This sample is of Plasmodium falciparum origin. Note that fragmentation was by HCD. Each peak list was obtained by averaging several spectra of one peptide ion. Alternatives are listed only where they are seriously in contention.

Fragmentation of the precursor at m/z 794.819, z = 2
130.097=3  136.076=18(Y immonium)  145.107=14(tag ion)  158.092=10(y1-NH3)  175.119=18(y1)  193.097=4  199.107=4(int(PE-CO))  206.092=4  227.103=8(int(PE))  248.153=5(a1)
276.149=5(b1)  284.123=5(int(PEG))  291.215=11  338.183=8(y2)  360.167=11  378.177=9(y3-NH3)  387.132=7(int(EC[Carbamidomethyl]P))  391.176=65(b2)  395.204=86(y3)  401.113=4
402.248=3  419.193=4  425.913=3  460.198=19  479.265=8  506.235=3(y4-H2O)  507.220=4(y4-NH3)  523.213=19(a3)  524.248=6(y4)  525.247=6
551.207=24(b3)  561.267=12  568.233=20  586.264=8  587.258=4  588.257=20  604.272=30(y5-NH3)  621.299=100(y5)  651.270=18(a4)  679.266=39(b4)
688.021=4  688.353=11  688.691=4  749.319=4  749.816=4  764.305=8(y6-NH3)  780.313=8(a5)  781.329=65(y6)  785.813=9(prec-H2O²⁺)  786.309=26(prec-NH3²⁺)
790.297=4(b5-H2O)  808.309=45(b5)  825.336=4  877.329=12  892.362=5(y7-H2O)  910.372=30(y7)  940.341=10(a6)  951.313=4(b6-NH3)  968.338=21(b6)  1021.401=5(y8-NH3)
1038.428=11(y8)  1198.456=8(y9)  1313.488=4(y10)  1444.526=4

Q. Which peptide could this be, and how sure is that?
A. [iTRAQ4plex]-MDC[Carbamidomethyl]QEC[Carbamidomethyl]PEGYR [99%]